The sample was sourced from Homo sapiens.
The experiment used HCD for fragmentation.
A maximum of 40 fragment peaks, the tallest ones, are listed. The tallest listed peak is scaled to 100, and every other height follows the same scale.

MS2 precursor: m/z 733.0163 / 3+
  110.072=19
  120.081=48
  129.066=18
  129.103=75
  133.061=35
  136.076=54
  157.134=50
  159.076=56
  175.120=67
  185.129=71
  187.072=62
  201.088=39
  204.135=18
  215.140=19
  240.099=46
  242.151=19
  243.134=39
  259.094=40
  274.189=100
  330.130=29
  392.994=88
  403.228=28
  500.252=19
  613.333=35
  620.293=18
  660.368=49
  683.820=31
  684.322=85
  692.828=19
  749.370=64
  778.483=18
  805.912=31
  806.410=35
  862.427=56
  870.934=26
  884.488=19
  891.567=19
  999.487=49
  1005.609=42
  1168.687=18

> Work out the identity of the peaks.
immonium H at 110.072; y1 at 175.120; internal AE at 201.088; internal EI-CO at 215.140; b2-H2O at 240.099; internal IQ at 242.151; internal EI at 243.134; internal EE at 259.094; y2 at 274.189; internal AEE at 330.130; y3 at 403.228; y8(2+) at 500.252; y5 at 660.368; y11-H2O(2+) at 683.820; y11(2+) at 692.828; y12(2+) at 749.370; y13(2+) at 805.912; y13(2+) iso1 at 806.410; y7 at 862.427; y8 at 999.487

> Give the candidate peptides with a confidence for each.
EQAEEIIQQEHSDKEEVR 99%

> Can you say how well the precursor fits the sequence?
theoretical_mz=733.0171; error=-1.1 ppm.